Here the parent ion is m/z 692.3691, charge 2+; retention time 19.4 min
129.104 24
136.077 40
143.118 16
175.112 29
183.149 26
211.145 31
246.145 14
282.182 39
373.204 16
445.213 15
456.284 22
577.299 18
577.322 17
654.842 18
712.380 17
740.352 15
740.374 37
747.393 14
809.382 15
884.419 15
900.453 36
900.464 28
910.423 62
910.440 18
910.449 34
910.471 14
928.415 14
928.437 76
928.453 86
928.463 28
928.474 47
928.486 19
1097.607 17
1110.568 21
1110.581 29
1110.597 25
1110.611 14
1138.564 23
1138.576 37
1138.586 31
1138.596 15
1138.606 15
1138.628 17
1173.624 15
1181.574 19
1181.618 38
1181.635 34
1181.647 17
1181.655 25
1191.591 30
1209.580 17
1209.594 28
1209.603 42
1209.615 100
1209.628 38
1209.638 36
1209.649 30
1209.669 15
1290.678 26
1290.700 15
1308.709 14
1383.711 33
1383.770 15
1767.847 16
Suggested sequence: GRISYYSTPIAVG [firm, 99%]
Modifications: none
Formula: C63H98N16O19
Precursor mass error: +3.1 ppm
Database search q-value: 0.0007
Protein match: Complement receptor type 2 (CR2, P20023)
Position in protein: 32-44
Species: Homo sapiens
Order not fixed by the main ion series: G1-Y5, S7-T8, P9-I10
Peak identities:
136.08  immonium Y
246.15  y3+
282.18  internal PIA
456.28  y5+
577.30  b5+
654.84  b12++
712.38  a6+
740.37  b6+
809.38  b7-H2O+
900.45  a8+
910.44  b8-H2O+
928.45  b8+
1110.60  a10+
1138.59  b10+
1181.64  a11+
1209.63  b11+
1290.68  b12-H2O+
1308.71  b12+

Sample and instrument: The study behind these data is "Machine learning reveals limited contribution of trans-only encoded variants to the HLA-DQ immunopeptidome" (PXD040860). Sample species: Homo sapiens. Sample conditions: run type: fraction series; strain: IHW09084; material: HLA-homozygous B lymphoblastoid cells; medium: RPMI with 15% fetal bovine serum and sodium pyruvate; extract: HLA-DQ-bound peptides (SPVL3 antibody affinity eluate); fraction: RP-HPLC fraction 21. The samples were not digested with a protease. Source instrument: TripleTOF 5600.